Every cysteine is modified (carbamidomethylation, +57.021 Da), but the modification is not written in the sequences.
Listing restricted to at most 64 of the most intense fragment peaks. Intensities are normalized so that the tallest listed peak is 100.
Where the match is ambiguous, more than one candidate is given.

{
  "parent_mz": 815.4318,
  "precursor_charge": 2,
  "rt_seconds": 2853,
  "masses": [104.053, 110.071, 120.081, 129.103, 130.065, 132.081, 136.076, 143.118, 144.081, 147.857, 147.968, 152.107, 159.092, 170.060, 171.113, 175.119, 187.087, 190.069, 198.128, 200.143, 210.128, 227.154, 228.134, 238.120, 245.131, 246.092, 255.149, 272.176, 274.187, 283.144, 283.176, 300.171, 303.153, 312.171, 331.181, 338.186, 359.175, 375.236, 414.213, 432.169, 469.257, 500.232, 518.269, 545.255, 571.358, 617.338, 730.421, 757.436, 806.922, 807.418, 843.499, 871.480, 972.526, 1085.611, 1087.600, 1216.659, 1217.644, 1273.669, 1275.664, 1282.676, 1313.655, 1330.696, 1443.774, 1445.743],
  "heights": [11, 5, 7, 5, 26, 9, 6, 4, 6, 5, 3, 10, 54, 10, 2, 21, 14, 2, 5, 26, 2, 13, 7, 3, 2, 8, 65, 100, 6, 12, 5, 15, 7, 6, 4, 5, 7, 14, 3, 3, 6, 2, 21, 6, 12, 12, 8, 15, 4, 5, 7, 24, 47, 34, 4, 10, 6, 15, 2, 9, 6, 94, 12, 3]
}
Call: WLGGMLTNWK(cr)TVR, high
Elemental formula: C76H116N20O18S; Calculated mass: 1628.8497 Da; Error: -0.4 ppm; Intensity explained: 60%; Protein's organism: Escherichia coli; Residues the ladder does not order: none
Matched peaks:
mz,ion
104.053,immonium M
143.118,int(LG-CO)
159.092,immonium W
171.113,int(LG)
175.119,y1
228.134,int(LGG)
245.131,int(ML)
246.092,int(GGM)
272.176,a2
274.187,y2
300.171,b2
359.175,int(LGGM)
375.236,y3
414.213,b4
545.255,b5
571.358,y4
757.436,y5
806.922,p-NH3++
807.418,p-NH3++ isotope
871.480,y6
972.526,y7
1085.611,y8
1216.659,y9
1273.669,y10
1330.696,y11
1443.774,y12

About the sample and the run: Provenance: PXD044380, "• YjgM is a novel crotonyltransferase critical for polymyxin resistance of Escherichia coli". The sample was taken from Escherichia coli. Recorded for this sample: material: whole-cell protein; genotype: wild type; extract: crotonyl-lysine peptide enrichment. Protein cleavage by trypsin. MS instrument: Q Exactive | fragmentation: HCD.